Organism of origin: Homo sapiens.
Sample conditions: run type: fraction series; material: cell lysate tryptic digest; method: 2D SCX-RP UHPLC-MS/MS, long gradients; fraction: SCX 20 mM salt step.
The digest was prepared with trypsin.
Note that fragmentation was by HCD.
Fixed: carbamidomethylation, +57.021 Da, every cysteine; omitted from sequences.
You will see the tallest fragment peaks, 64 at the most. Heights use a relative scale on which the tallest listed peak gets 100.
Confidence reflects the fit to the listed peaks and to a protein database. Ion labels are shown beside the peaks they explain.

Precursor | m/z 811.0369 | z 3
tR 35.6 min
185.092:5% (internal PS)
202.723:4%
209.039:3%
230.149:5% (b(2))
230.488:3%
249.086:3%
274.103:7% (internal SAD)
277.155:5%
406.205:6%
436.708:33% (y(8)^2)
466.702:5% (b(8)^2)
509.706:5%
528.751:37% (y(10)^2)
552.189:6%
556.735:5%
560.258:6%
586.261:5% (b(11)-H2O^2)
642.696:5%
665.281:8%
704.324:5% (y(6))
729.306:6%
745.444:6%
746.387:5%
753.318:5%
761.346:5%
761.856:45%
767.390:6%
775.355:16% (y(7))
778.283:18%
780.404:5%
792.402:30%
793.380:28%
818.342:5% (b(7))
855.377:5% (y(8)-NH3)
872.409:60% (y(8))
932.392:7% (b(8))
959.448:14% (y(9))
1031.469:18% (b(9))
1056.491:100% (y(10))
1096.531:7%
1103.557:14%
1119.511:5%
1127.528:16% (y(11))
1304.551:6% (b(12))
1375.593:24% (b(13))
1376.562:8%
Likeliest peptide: TKTDDQENVSADAPSPAQENGEK, probability 90%
Modified residues: none; Theoretical neutral mass: 2430.0783 Da; Organism: Homo sapiens; Stretches of unproven order: T1-K2, T3-E7, S10-D12, Q18-K23